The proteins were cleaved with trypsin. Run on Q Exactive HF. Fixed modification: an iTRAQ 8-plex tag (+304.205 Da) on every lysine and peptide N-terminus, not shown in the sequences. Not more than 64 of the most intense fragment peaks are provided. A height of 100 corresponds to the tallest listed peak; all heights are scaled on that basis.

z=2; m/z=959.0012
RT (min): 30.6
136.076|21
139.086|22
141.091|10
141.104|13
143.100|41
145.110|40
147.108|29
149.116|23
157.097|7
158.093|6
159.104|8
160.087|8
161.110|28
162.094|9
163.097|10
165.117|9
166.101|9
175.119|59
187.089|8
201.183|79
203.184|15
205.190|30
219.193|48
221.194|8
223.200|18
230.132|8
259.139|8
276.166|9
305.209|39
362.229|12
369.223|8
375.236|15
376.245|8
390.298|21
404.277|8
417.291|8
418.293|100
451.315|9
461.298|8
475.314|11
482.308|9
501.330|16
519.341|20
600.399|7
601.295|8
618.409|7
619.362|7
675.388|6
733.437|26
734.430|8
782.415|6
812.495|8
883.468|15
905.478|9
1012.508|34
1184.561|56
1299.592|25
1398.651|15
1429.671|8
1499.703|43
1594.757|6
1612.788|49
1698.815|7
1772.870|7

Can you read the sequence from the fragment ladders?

The 2+ precursor ion, m/z 959.0012, has neutral mass 1915.988 Da.

y ladder (C-terminus first), start = water + proton (19.018):
y1 175.119: +156.101 = R
y2 276.166: +101.047 = T
y3 375.236: +99.070 = V
y5 619.362: +244.126 = a gap (could be F + P, or L/I + M, in either order)
y6 782.415: +163.053 = Y
y7 883.468: +101.053 = T
y8 1012.508: +129.040 = E
y10 1184.561: +172.053 = a gap (could be D + G, in either order)
y11 1299.592: +115.031 = D
y12 1398.651: +99.059 = V
y13 1499.703: +101.052 = T
Between the last y ion and the whole peptide (MH+): 417.29 = L/I with the terminal +304.21

b ions read from the N-terminal end; the starting point is a proton (1.007):
b1 418.293: +417.286 = L/I with the terminal +304.21
b2 519.341: +101.048 = T
b3 618.409: +99.068 = V
b4 733.437: +115.028 = D
b6 905.478: +172.041 = a gap (could be D + G, in either order)
b? 1429.671: +524.193 = an unresolved gap

Across the two ladders, b 1429.671 to the complement of y 619.362: 131.03 = M
Across the two ladders, b 1429.671 to the complement of y 375.236: 113.10 = L/I

Together the steps give LTVD<gap 172.041>ETYMLVTR, with each open stretch written as its mass. Any L could be I.

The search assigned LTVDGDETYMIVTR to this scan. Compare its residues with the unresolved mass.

GD weighs 172.048, for the gap of 172.041.
Its calculated mass is 1915.987 Da, and the precursor gives 1915.988.

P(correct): 99%
Fragment assignments:
136.08  imm Y
158.09  y1-NH3
175.12  y1
259.14  y2-NH3
276.17  y2
375.24  y3
390.30  a1
418.29  b1
501.33  b2-H2O
519.34  b2
600.40  b3-H2O
618.41  b3
619.36  y5
733.44  b4
782.42  y6
883.47  y7
905.48  b6
1012.51  y8
1184.56  y10
1299.59  y11
1398.65  y12
1429.67  b10
1499.70  y13